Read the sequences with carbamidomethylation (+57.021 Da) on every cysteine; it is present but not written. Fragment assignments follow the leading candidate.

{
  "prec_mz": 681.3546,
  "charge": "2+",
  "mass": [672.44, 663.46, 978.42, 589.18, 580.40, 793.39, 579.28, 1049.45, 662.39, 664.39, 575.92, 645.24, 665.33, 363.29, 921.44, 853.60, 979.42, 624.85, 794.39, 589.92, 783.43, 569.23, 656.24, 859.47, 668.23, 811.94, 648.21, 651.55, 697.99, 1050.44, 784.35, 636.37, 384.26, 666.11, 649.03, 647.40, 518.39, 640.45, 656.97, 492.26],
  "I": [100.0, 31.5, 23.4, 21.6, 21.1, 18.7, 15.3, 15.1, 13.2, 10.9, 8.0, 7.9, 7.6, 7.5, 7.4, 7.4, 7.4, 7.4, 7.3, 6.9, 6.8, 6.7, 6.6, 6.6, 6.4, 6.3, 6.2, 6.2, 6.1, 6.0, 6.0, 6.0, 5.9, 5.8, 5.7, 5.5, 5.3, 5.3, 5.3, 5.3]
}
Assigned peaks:
363.29: y3
492.26: y4
579.28: y5
793.39: y7
921.44: y8
978.42: y9
1049.45: y10
589.18: y11 2+
624.85: y12 2+
384.26: b4
569.23: b6
783.43: b8
580.40: y11-H2O 2+
672.44: prec-H2O 2+
794.39: y7 13C
979.42: y9 13C
1050.44: y10 13C
Call: LAQAGQLTSESTR
Chance of being right: 0.99
Competing matches: nothing close
PTMs: none
Chemical formula: C55H96N18O22
Calculated monoisotopic mass: 1360.6947 Da
Mass error: -0.0 ppm
Share of listed intensity explained: 61%
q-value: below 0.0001
Residues the ladder does not order: L7-T8, S11-R13

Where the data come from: Organism: Magallana gigas. Recorded for this sample: material: gill mitochondria; extract: phosphoprotein-enriched mitochondrial proteins. The peptides result from digestion with trypsin. Low-resolution MS/MS; allow 0.5 m/z on fragment masses.